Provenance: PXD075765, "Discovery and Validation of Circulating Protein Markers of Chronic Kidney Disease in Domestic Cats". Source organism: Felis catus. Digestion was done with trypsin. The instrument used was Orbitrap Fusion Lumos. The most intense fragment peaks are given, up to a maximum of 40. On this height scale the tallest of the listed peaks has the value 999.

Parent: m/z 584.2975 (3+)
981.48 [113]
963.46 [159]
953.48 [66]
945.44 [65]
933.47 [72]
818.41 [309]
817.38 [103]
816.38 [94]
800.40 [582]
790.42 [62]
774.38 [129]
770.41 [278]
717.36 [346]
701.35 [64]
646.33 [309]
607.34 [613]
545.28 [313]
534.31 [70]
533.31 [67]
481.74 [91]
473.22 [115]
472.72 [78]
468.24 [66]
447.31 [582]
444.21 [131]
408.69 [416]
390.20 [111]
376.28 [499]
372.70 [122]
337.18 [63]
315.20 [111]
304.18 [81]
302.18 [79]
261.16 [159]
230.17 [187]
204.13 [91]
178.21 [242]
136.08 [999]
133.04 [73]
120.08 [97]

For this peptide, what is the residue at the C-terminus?
Lysine [K].

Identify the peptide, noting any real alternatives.
(tmt)-TEDAATYYC(cam)AK(tmt) (near certain)

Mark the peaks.
376.28 → y1 +K(tmt)
447.31 → y2 +A
607.34 → y3 +C(cam)
304.18 → y3^2
770.41 → y4 +Y
933.47 → y5 +Y
646.33 → b4
717.36 → b5 +A
818.41 → b6 +T
981.48 → b7 +Y
800.40 → b6-H2O
963.46 → b7-H2O
790.42 → a6
953.48 → a7
133.04 → imm(C(cam))
136.08 → imm(Y)
230.17 → whole tag

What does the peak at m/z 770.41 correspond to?
The peak at m/z 770.41 is y4: the last 4 residues (YCAK), charge 1+.

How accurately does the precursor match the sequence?
The error is +3.3 ppm relative to the theoretical m/z of 584.2956.

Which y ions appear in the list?
y1, y2, y3, y4 and y5.

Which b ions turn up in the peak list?
b4, b5, b6 and b7.